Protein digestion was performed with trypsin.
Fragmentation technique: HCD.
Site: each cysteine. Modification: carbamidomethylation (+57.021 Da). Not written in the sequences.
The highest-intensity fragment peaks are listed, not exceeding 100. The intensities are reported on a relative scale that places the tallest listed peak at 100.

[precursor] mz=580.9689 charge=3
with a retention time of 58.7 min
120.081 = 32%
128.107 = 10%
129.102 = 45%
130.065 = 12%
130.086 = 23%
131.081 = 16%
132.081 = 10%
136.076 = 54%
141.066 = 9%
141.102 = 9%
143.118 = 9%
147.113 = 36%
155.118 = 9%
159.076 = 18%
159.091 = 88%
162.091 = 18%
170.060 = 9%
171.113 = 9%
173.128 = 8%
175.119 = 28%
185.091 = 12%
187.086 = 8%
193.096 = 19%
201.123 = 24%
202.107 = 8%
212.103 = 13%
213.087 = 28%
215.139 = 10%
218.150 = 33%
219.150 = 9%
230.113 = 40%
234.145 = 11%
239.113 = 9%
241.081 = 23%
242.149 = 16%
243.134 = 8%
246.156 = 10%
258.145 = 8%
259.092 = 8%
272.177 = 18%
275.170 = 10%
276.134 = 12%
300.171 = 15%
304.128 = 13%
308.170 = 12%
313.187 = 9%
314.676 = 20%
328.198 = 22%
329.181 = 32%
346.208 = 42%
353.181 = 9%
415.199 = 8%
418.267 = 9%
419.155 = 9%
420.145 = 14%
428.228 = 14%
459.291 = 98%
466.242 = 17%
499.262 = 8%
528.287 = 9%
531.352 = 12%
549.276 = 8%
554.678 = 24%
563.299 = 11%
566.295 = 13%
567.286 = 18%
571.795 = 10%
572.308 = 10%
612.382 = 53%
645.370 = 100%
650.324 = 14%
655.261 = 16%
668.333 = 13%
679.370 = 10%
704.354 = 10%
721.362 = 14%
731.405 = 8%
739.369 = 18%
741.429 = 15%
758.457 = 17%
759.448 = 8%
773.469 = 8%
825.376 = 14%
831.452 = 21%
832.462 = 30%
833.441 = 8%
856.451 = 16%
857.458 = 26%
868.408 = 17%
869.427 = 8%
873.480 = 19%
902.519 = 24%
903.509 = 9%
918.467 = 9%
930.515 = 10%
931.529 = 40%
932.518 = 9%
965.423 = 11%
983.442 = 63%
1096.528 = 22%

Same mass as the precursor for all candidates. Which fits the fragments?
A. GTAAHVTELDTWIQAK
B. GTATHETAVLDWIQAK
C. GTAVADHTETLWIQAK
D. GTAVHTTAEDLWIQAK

D, sequence GTAVHTTAEDLWIQAK. b and y ions with a match: 8 for A, 10 for B, 11 for C and 17 for D.

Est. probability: 99%
Fragment annotation:
| m/z | ion |
|---|---|
| 645.370 | y5 |
| 459.291 | y4 |
| 159.091 | imm W |
| 983.442 | b10 |
| 129.102 | y1-H2O |
| 346.208 | y3 |
| 230.113 | b3 |
| 147.113 | y1 |
| 218.150 | y2 |
| 329.181 | b4 |
| 201.123 | y2-NH3 |
| 130.086 | y1-NH3 |
| 1096.528 | b11 |
| 328.198 | y3-H2O |
| 314.676 | y5-NH3²⁺ |
| 873.480 | y7 |
| 272.177 | int(LW-CO) |
| 567.286 | b6 |
| 739.369 | b8 |
| 159.076 | b2 |
| 466.242 | b5 |
| 758.457 | y6 |
| 868.408 | b9 |
| 131.081 | a2 |
| 856.451 | y7-NH3 |
| 242.149 | int(IQ) |
| 300.171 | int(LW) |
| 741.429 | y6-NH3 |
| 428.228 | int(WIQ) |
| 721.362 | b8-H2O |
| 650.324 | b7-H2O |
| 212.103 | b3-H2O |
| 668.333 | b7 |
| 308.170 | int(AVH) |
| 965.423 | b10-H2O |
| 171.113 | int(AV) |
| 239.113 | int(HT) |
| 313.187 | int(IQA) |
| 143.118 | int(AV-CO) |
| 141.066 | b2-H2O |
| 549.276 | b6-H2O |
| 499.262 | int(WIQA) |
| 833.441 | y15-H2O²⁺ |
| 415.199 | int(DLW) |